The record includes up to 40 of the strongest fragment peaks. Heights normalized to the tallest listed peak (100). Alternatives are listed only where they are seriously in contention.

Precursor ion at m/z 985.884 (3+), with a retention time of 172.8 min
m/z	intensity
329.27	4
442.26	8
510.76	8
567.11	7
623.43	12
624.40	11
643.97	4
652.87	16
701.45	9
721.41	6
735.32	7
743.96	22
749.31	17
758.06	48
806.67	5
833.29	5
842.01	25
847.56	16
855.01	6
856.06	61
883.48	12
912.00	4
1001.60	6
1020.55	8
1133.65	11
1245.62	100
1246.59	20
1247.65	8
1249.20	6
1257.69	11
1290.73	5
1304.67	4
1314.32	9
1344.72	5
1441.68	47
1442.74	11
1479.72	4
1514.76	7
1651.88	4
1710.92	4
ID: [+229.1629]-VIPSQEHLNGPLPVPFTN[-17.0265]GEIQK[+229.1629]
Confidence: uncertain, 60%
Other candidates: [+229.1629]-VIPSQEHLNGPLPVPFTNGEIQ[-17.0265]K[+229.1629] (outside chance, 5%)
Same sequence; the site is what is uncertain.
Labelled peaks (first sequence):
m/z 329.27: b1
m/z 442.26: b2
m/z 510.76: b7(2+)
m/z 623.43: y9(2+)
m/z 652.87: b10(2+)
m/z 701.45: b11(2+)
m/z 721.41: y11(2+)
m/z 749.31: b12-H2O(2+) or b12-NH3(2+)
m/z 758.06: b12(2+)
m/z 855.01: y14(2+)
m/z 856.06: b14(2+)
m/z 883.48: b6
m/z 912.00: y15(2+)
m/z 1001.60: y7
m/z 1020.55: b7
m/z 1133.65: b8
m/z 1245.62: y9
m/z 1246.59: y9+i
m/z 1257.69: y21(2+)
m/z 1290.73: b22(2+)
m/z 1304.67: b10
m/z 1314.32: y22(2+)
m/z 1344.72: y10
m/z 1441.68: y11
m/z 1442.74: y11+i
m/z 1514.76: b12
m/z 1651.88: y13
m/z 1710.92: b14

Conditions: The material is from Homo sapiens. Sample details: run type: fraction series; strain: Jurkat; material: cells; health: T-cell acute lymphoblastic leukemia cell line; time: 4 hours; tmt channels: vehicle (DMSO) x3, ALV1 1 µM, ALV2 1 µM; fraction: 4. The protease here was trypsin. Setup: Orbitrap Fusion Lumos, CID. Low-resolution MS/MS; allow 0.5 m/z on fragment masses.